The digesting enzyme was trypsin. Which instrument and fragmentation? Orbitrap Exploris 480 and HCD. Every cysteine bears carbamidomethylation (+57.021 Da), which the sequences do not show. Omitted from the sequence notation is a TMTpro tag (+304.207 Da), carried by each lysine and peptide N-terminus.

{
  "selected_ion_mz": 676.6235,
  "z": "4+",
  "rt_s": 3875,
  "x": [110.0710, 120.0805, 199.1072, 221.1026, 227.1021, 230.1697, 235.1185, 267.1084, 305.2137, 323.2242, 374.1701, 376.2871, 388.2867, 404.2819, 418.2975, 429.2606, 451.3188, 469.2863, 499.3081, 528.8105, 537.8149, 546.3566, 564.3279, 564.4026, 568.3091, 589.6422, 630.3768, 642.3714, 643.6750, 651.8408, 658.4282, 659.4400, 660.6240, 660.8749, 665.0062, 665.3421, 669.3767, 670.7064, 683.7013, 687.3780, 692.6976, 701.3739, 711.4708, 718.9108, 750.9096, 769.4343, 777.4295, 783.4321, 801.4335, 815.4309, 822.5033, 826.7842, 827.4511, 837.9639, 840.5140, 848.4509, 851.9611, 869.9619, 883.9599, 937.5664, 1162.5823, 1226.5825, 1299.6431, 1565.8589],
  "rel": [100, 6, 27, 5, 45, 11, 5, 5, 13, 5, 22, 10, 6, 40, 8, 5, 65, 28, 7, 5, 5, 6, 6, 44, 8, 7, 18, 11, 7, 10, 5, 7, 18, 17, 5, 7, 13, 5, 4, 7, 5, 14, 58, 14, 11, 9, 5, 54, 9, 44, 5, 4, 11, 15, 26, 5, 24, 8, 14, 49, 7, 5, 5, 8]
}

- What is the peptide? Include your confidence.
    VPEARPNSM(+15.99)VVEHPEFLK	firm, 99%

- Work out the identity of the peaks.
  110.0710 -> imm(H); 120.0805 -> imm(F); 199.1072 -> int(PE-CO); 227.1021 -> int(PE); 235.1185 -> int(HP); 267.1084 -> int(EH); 305.2137 -> intact tag; 374.1701 -> int(PEF); 376.2871 -> a1+; 404.2819 -> b1+; 429.2606 -> b5++; 451.3188 -> y1+; 469.2863 -> y5++; 528.8105 -> y6-H2O++; 537.8149 -> y6++; 564.4026 -> y2+; 589.6422 -> b13+++; 630.3768 -> b3+; 651.8408 -> b9++; 660.6240 -> precursor-CH4SO++++; 660.8749 -> precursor-CH4SO++++ isotope; 665.0062 -> b15+++; 665.3421 -> b15+++ isotope; 701.3739 -> b10++; 711.4708 -> y3+; 750.9096 -> b11++; 815.4309 -> b12++; 822.5033 -> y4-H2O+; 840.5140 -> y4+; 883.9599 -> b13++; 937.5664 -> y5+; 1565.8589 -> b12-CH4SO+

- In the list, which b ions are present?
  b1, b3, b5, b9, b10, b11, b12, b13 and b15.

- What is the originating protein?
  Gelsolin (GSN, P06396), residues 44 to 61.